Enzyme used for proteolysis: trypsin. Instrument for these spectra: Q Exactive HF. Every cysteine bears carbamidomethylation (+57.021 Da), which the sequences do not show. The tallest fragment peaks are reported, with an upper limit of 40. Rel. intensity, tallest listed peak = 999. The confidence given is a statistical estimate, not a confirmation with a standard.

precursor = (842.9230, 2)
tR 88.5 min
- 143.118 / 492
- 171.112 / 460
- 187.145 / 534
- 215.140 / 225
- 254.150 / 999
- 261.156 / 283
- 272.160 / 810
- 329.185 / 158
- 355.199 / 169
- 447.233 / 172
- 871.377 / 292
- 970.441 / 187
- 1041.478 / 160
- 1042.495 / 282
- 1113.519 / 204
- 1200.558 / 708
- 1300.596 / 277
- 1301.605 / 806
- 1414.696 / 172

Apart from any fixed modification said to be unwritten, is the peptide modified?
The answer is no.

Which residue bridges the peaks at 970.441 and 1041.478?
The gap amounts to 71.037; the matching residue is alanine (A) at residue mass 71.037.

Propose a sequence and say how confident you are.
GITITSAAVTCYWNK
P(correct): 0.99

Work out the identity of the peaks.
a2 (143.118), b2 (171.112), IT-CO internal (187.145), IT internal (215.140), b3-H2O (254.150), y2 (261.156), b3 (272.160), y3 (447.233), y6 (871.377), y7 (970.441), y8 (1041.478), y11 (1300.596)